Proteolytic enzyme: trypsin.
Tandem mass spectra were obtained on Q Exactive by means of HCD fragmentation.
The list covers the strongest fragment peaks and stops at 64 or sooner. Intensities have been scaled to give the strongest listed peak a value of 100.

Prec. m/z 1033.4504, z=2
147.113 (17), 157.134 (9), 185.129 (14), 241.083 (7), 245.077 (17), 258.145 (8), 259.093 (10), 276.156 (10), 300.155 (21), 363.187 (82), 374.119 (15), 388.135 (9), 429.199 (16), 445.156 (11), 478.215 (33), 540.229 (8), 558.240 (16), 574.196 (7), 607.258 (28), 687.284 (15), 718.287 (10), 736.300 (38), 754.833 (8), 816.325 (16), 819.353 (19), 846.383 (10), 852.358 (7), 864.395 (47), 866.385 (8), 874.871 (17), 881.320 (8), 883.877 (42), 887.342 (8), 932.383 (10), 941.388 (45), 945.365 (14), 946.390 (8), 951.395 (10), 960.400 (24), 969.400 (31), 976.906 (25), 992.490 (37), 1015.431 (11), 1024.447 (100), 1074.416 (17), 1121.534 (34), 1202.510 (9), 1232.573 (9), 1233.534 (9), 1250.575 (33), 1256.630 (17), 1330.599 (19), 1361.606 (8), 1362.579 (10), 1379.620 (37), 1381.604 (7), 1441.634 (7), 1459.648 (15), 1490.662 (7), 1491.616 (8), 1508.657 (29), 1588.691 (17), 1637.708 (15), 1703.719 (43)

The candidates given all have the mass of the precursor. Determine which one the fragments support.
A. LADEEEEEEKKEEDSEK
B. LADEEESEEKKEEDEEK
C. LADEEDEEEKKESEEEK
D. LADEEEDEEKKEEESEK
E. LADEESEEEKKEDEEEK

A, which is LADEEEEEEKKEEDSEK.

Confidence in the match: 0.99
Ion assignments:
147.11 y1+
157.13 a2+
185.13 b2+
241.08 internal EE-H2O
245.08 internal DE
258.15 y2-H2O+
259.09 internal EE
276.16 y2+
300.16 b3+
363.19 y3+
374.12 internal DEE
388.14 internal EEE
429.20 b4+
445.16 internal ADEE
478.22 y4+
540.23 b5-H2O+
558.24 b5+
607.26 y5+
687.28 b6+
718.29 y6-H2O+
736.30 y6+
754.83 y12++
816.33 b7+
819.35 y13++
846.38 y7-H2O+
852.36 b14++
864.40 y7+
874.87 y14-H2O++
883.88 y14++
932.38 y15-H2O++
941.39 y15++
945.37 b8+
951.40 b16-H2O++
960.40 b16++
976.91 y16++
992.49 y8+
1024.45 precursor-H2O++
1074.42 b9+
1121.53 y9+
1202.51 b10+
1232.57 y10-H2O+
1250.58 y10+
1330.60 b11+
1361.61 y11-H2O+
1362.58 y11-NH3+
1379.62 y11+
1441.63 b12-H2O+
1459.65 b12+
1490.66 y12-H2O+
1508.66 y12+
1588.69 b13+
1637.71 y13+
1703.72 b14+